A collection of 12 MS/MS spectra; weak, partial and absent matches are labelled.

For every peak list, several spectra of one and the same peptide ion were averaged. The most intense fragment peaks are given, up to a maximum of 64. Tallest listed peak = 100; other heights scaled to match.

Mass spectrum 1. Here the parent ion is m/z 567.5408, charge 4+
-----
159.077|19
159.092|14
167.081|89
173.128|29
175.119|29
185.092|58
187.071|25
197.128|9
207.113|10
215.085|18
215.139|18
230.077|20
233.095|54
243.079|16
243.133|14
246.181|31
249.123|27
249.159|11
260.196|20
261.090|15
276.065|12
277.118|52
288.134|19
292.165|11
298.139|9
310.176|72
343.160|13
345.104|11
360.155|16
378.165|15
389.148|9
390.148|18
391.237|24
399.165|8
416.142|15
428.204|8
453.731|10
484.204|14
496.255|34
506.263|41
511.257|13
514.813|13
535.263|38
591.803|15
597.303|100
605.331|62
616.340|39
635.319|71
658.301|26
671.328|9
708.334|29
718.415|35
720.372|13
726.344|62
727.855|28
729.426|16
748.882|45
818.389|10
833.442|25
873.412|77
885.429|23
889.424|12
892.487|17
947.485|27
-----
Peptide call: VKGDEELGGISIYAFNENRR
ID confidence: fairly confident
Share of listed intensity explained: 17% | From protein: Lipopolysaccharide export system permease protein LptG (lptG, P0ADC6)
Peak annotations: 175.119 [y1]; 453.731 [y7²⁺]; 535.263 [y8²⁺]; 591.803 [y9²⁺]; 635.319 [y10²⁺]; 658.301 [b6]; 671.328 [y5-NH3]; 720.372 [y12²⁺]; 748.882 [y13²⁺]; 818.389 [y6-NH3]; 885.429 [b9]; 889.424 [y7-NH3]

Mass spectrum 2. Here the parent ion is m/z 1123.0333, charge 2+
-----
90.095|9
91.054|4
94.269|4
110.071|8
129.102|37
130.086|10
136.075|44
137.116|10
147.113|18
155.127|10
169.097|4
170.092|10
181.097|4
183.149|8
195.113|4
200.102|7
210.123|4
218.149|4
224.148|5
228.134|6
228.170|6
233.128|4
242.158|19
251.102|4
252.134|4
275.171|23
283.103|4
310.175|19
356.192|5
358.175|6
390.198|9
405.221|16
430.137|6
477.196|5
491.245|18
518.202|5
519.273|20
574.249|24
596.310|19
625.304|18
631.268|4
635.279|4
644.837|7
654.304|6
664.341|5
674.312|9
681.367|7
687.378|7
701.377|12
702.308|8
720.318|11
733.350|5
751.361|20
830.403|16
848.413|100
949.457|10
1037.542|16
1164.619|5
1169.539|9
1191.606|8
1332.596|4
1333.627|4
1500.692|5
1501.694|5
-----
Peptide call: VKAQGNM(+15.99)PAYGYTPPYTDGAK
ID confidence: confident
Share of listed intensity explained: 56% | From protein: Periplasmic oligopeptide-binding protein OppA (oppA, P23843)
Peak annotations: 129.102 [y1-H2O]; 130.086 [y1-NH3]; 136.075 [Imm-Y]; 147.113 [y1]; 169.097 [PA internal]; 195.113 [PP internal]; 200.102 [AQ internal]; 218.149 [y2]; 228.170 [b2]; 275.171 [y3]; 358.175 [PPY internal]; 390.198 [y4]; 477.196 [PYTD internal]; 491.245 [y5]; 574.249 [PPYTD internal]; 631.268 [PPYTDG internal]; 654.304 [y6]; 681.367 [b7-CH4SO]; 733.350 [y7-H2O]; 751.361 [y7]; 830.403 [y8-H2O]; 848.413 [y8]; 949.457 [y9]; 1169.539 [y11]; 1332.596 [y12]; 1500.692 [y14]; 1501.694 [y14 13C]

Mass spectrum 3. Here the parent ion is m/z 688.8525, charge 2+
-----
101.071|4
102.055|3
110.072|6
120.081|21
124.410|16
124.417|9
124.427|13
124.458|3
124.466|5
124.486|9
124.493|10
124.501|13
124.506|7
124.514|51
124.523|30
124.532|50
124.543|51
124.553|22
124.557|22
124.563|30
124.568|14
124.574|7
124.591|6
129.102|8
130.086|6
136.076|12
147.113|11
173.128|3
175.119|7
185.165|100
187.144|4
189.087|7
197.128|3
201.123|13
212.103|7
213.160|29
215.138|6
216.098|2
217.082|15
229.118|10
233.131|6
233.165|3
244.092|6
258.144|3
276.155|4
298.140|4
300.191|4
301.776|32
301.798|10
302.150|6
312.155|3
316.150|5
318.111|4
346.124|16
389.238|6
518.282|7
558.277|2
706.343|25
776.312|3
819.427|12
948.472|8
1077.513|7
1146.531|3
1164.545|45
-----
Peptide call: VISEEIGMELEK
ID confidence: confident
Share of listed intensity explained: 36% | From protein: Chaperonin GroEL (groEL, P0A6F5)
Peak annotations: 102.055 [Imm-E]; 129.102 [y1-H2O]; 130.086 [y1-NH3]; 147.113 [y1]; 185.165 [a2]; 213.160 [b2]; 258.144 [y2-H2O]; 276.155 [y2]; 300.191 [b3]; 302.150 [IGM internal]; 318.111 [GME internal]; 346.124 [SEE internal]; 389.238 [y3]; 518.282 [y4]; 558.277 [b5]; 706.343 [y6]; 819.427 [y7]; 948.472 [y8]; 1077.513 [y9]; 1146.531 [y10-H2O]; 1164.545 [y10]

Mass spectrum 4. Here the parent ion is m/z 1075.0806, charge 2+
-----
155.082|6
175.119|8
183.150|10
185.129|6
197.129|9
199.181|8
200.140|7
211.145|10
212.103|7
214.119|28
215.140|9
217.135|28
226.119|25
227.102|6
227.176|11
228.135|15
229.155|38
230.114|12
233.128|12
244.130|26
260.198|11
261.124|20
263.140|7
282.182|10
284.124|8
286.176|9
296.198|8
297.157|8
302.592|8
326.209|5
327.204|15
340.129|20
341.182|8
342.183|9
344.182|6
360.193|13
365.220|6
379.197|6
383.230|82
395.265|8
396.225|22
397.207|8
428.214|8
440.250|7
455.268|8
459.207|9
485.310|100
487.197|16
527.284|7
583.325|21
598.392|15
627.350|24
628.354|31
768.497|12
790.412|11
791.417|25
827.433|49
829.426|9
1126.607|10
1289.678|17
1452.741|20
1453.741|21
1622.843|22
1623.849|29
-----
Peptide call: VNLSIGLYYNEDGIIPQLK
ID confidence: confident
Share of listed intensity explained: 31%
Peak annotations: 214.119 [b2]; 260.198 [y2]; 327.204 [b3]; 396.225 [b4-H2O]; 397.207 [b4-NH3]; 485.310 [y4]; 598.392 [y5]; 768.497 [y7]; 1126.607 [y10]; 1289.678 [y11]; 1452.741 [y12]; 1453.741 [y12 13C]; 1622.843 [y14]; 1623.849 [y14 13C]

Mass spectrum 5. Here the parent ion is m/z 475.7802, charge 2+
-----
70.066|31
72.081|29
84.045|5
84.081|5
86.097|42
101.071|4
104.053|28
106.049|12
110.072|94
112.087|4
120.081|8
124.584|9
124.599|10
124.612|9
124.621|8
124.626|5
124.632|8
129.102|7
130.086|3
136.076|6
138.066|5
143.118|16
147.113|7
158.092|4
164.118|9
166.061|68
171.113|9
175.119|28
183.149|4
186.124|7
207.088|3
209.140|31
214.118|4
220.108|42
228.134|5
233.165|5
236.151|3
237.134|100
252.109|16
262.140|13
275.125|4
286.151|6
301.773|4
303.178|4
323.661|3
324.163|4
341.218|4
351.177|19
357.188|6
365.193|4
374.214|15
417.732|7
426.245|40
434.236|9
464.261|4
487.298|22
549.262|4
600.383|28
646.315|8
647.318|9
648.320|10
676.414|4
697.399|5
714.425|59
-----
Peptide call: VHNLLAQR
ID confidence: confident
Share of listed intensity explained: 59% | From protein: Lactose operon repressor (lacI, P03023)
Peak annotations: 72.081 [Imm-V]; 84.045 [Imm-Q-NH3]; 86.097 [Imm-L/I]; 101.071 [Imm-Q]; 110.072 [Imm-H]; 112.087 [Imm-R-NH3]; 158.092 [y1-NH3]; 175.119 [y1]; 209.140 [a2]; 228.134 [NL internal]; 237.134 [b2]; 252.109 [HN internal]; 286.151 [y2-NH3]; 303.178 [y2]; 341.218 [NLL internal]; 351.177 [b3]; 357.188 [y3-NH3]; 365.193 [HNL internal]; 374.214 [y3]; 417.732 [y7-NH3²⁺]; 426.245 [y7²⁺]; 464.261 [b4]; 487.298 [y4]; 600.383 [y5]; 697.399 [y6-NH3]; 714.425 [y6]

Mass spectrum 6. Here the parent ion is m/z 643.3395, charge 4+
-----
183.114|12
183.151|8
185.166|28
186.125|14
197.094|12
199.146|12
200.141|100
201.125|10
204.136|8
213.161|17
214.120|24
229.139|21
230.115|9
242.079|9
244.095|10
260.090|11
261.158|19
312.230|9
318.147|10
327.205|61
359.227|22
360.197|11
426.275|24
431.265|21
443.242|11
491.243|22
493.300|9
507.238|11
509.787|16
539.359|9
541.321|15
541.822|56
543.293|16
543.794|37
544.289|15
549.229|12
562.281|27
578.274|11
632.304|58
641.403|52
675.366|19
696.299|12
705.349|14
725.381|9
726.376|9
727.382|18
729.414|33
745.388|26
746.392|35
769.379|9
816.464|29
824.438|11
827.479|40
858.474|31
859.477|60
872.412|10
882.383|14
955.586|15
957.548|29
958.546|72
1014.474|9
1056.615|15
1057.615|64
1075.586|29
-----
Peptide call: VNEEWKNNVGTGSTVKWPIGLGGK
ID confidence: fairly confident
Share of listed intensity explained: 18% | From protein: Phosphate-binding protein PstS (pstS, P0AG82)
Peak annotations: 186.125 [a2]; 197.094 [b2-NH3]; 204.136 [y2]; 214.120 [b2]; 261.158 [y3]; 431.265 [y5]; 641.403 [y7]; 729.414 [y15²⁺]; 824.438 [y23³⁺]; 827.479 [y8]; 955.586 [y9]; 1014.474 [b8]

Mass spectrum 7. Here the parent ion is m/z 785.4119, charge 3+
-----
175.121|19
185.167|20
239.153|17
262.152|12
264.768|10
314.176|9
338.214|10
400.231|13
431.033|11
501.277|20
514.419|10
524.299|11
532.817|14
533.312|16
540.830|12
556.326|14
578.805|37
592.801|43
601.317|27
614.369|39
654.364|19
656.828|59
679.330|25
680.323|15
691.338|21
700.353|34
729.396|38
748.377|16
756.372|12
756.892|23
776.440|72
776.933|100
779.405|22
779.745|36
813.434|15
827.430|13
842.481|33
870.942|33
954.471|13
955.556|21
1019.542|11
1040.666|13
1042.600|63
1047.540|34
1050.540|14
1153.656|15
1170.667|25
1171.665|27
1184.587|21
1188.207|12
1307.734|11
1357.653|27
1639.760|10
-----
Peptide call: VRKGDAAEGYHQSLIDITPQR
ID confidence: leaning
Other possibilities: VRKGDAAEGYHQSLIN(+0.98)ITPQR - doubtful
Peak annotations (top candidate): 175.121 [y1]; 239.153 [b2-NH3]; 314.176 [b6²⁺]; 400.231 [y3]; 501.277 [y4]; 556.326 [b5]; 592.801 [b11²⁺]; 614.369 [y5]; 654.364 [y11²⁺]; 656.828 [b12²⁺]; 691.338 [b13-H2O²⁺]; 700.353 [b13²⁺]; 729.396 [y6]; 748.377 [b14-NH3²⁺]; 756.892 [b14²⁺]; 779.405 [prec-H2O³⁺]; 779.745 [prec-NH3³⁺]; 813.434 [b15²⁺]; 827.430 [b8]; 842.481 [y7]; 870.942 [b16²⁺]; 955.556 [y8]; 1019.542 [a10]; 1042.600 [y9]; 1047.540 [b10]; 1153.656 [y10-NH3]; 1170.667 [y10]; 1171.665 [y10 13C]; 1184.587 [b11]; 1307.734 [y11]

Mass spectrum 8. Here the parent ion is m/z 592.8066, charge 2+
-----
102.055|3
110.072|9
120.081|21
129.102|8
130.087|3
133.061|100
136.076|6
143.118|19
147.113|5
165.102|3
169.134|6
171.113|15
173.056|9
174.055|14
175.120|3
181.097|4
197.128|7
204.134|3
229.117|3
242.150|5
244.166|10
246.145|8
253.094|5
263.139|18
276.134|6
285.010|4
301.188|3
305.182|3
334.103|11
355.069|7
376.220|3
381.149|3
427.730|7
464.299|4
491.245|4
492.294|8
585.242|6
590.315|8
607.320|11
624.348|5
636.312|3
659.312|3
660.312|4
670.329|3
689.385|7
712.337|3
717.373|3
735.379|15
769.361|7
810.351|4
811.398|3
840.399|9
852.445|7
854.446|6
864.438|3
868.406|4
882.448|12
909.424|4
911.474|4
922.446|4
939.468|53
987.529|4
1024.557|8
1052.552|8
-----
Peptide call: VAALHDQFGIN
ID confidence: confident
Share of listed intensity explained: 59% | From protein: Pyrroline-5-carboxylate reductase (proC, P0A9L8)
Peak annotations: 110.072 [Imm-H]; 120.081 [Imm-F]; 133.061 [y1]; 143.118 [a2]; 171.113 [b2]; 229.117 [y2-NH3]; 242.150 [b3]; 246.145 [y2]; 253.094 [HD internal]; 276.134 [QF internal]; 381.149 [HDQ internal]; 464.299 [a5]; 492.294 [b5]; 607.320 [b6]; 717.373 [b7-H2O]; 735.379 [b7]; 854.446 [a8]; 864.438 [b8-H2O]; 882.448 [b8]; 911.474 [a9]; 922.446 [b9-NH3]; 939.468 [b9]; 1024.557 [a10]; 1052.552 [b10]

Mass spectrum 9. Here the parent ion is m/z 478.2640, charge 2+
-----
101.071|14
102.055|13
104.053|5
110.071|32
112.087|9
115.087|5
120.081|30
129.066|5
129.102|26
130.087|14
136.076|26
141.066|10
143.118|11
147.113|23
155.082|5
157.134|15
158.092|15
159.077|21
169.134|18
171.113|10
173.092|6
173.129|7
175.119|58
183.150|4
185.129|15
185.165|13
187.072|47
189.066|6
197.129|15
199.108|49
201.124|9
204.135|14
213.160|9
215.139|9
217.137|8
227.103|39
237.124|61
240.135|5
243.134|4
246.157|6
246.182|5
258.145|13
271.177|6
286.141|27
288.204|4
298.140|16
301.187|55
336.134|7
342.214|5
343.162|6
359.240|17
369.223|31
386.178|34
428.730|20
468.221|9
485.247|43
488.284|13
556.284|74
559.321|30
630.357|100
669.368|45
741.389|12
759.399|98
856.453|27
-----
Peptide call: VPEAAEALR
ID confidence: confident
Share of listed intensity explained: 35% | From protein: Glutaredoxin-like protein NrdH (nrdH, P0AC65)
Peak annotations: 102.055 [Imm-E]; 112.087 [Imm-R-NH3]; 158.092 [y1-NH3]; 169.134 [a2]; 175.119 [y1]; 197.129 [b2]; 271.177 [y2-NH3]; 288.204 [y2]; 298.140 [PEA internal]; 342.214 [y3-NH3]; 343.162 [AAEA internal]; 359.240 [y3]; 428.730 [y8²⁺]; 488.284 [y4]; 559.321 [y5]; 630.357 [y6]; 741.389 [y7-H2O]; 759.399 [y7]; 856.453 [y8]

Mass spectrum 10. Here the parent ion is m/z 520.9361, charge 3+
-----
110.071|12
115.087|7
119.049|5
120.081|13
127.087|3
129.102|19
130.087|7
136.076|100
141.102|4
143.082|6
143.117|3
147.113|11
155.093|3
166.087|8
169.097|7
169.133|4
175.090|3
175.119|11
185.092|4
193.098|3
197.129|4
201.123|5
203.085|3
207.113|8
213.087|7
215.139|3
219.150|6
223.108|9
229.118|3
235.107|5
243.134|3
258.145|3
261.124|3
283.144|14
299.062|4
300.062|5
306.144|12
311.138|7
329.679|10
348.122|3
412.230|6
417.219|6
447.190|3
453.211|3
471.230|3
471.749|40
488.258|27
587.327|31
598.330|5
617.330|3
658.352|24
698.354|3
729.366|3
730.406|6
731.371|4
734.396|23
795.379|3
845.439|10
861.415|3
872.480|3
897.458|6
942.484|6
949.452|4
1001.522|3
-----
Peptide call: VM(+15.99)EAIETLPEREK
ID confidence: fairly confident
Share of listed intensity explained: 15% | From protein: RNA polymerase sigma factor FliA (fliA, P0AEM6)
Peak annotations: 129.102 [y1-H2O]; 130.087 [y1-NH3]; 147.113 [y1]; 258.145 [y2-H2O]; 329.679 [y5²⁺]; 447.190 [b4]; 658.352 [y5]; 731.371 [y12²⁺]; 872.480 [y7]; 1001.522 [y8]

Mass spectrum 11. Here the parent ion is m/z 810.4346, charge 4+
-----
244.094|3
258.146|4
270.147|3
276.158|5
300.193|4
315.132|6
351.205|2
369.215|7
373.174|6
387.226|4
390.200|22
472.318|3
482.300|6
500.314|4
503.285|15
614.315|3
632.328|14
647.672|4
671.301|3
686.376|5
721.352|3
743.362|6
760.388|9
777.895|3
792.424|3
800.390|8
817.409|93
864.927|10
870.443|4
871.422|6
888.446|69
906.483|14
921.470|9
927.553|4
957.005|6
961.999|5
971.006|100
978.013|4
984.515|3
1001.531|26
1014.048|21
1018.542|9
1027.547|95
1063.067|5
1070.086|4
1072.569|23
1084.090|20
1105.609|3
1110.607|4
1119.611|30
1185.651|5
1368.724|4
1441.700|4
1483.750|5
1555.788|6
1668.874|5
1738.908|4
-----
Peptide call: VLSSIADKLQAGERDLDEIIAIAGQELNEK
ID confidence: confident
Share of listed intensity explained: 87%
Peak annotations: 244.094 [NE internal]; 258.146 [y2-H2O]; 276.158 [y2]; 300.193 [b3]; 315.132 [GQE internal]; 369.215 [b4-H2O]; 373.174 [y3-NH3]; 387.226 [b4]; 390.200 [y3]; 472.318 [a5]; 482.300 [b5-H2O]; 500.314 [b5]; 503.285 [y4]; 614.315 [y5-H2O]; 632.328 [y5]; 647.672 [b18³⁺]; 686.376 [b7]; 743.362 [y6-NH3]; 760.388 [y6]; 792.424 [b15²⁺]; 800.390 [y7-NH3]; 817.409 [y7]; 870.443 [y8-H2O]; 871.422 [y8-NH3]; 888.446 [y8]; 906.483 [b17²⁺]; 927.553 [b9]; 961.999 [b18-H2O²⁺]; 971.006 [b18²⁺]; 1001.531 [y9]; 1018.542 [b19-H2O²⁺]; 1027.547 [b19²⁺]; 1072.569 [y10]; 1084.090 [b20²⁺]; 1110.607 [b21-H2O²⁺]; 1119.611 [b21²⁺]; 1185.651 [y11]; 1368.724 [b26²⁺]

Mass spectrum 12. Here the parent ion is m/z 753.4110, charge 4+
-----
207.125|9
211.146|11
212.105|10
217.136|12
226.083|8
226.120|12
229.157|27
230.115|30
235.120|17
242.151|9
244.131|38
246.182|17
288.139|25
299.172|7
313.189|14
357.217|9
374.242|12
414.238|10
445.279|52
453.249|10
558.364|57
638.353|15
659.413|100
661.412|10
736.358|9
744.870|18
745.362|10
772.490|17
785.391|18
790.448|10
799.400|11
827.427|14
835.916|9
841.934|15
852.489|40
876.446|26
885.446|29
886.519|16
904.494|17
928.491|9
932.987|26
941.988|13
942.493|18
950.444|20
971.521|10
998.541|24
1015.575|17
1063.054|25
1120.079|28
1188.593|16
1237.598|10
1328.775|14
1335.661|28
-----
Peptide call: VGMVFQHFELFPHLSIIENLTLAQVK
ID confidence: confident
Share of listed intensity explained: 67% | From protein: Glutamate/aspartate import ATP-binding protein GltL (gltL, P0AAG3)
Peak annotations: 207.125 [PH-CO internal]; 229.157 [y2-NH3]; 235.120 [PH internal]; 246.182 [y2]; 288.139 [b3]; 299.172 [AQV internal]; 313.189 [LAQ internal]; 357.217 [y3-NH3]; 374.242 [y3]; 414.238 [TLAQ internal]; 445.279 [y4]; 558.364 [y5]; 659.413 [y6]; 661.412 [PHLSII internal]; 772.490 [y7]; 785.391 [b13²⁺]; 799.400 [b7]; 841.934 [b14²⁺]; 876.446 [b15-H2O²⁺]; 885.446 [b15²⁺]; 932.987 [b16-H2O²⁺]; 941.988 [b16²⁺]; 942.493 [b16²⁺ 13C]; 998.541 [b17²⁺]; 1015.575 [y9]; 1063.054 [b18²⁺]; 1120.079 [b19²⁺]; 1188.593 [b10]; 1328.775 [y12]; 1335.661 [b11]

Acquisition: Derived from Escherichia coli. Spectra were acquired by HCD fragmentation.